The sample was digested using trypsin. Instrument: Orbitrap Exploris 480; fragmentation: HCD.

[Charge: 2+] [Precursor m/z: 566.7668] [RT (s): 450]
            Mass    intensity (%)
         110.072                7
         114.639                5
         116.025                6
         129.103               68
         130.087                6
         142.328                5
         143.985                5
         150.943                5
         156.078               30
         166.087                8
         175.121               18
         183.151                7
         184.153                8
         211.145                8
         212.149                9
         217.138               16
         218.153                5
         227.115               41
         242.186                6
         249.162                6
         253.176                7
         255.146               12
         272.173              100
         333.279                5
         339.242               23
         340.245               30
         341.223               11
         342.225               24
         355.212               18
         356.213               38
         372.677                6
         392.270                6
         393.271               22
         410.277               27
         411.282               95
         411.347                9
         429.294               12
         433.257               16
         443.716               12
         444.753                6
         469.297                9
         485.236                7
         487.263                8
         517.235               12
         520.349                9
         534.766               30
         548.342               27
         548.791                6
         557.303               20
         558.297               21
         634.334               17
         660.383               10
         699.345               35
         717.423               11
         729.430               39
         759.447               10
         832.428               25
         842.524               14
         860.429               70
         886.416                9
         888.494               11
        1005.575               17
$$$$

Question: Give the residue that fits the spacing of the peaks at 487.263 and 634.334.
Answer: The match is phenylalanine (F): gap 147.071, residue mass 147.068.

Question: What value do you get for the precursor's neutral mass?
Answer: That works out to 1131.519 Da: (m/z − 1.00728) × 2.

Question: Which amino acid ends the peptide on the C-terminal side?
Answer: It is arginine (R).

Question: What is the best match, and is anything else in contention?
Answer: VM[Oxidation]DHFTNPR - very high

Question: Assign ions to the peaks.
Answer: 110.07 is immonium H; 175.12 is y1; 255.15 is y2-17; 272.17 is y2; 443.72 is y7^2; 485.24 is y8-64^2; 487.26 is y4; 517.24 is y8^2; 534.77 is precursor-64^2; 634.33 is y5; 886.42 is y7

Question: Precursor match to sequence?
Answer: The calculated value is m/z 566.7638, and the resulting error is +5.2 ppm.

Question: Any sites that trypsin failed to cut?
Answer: The peptide contains none.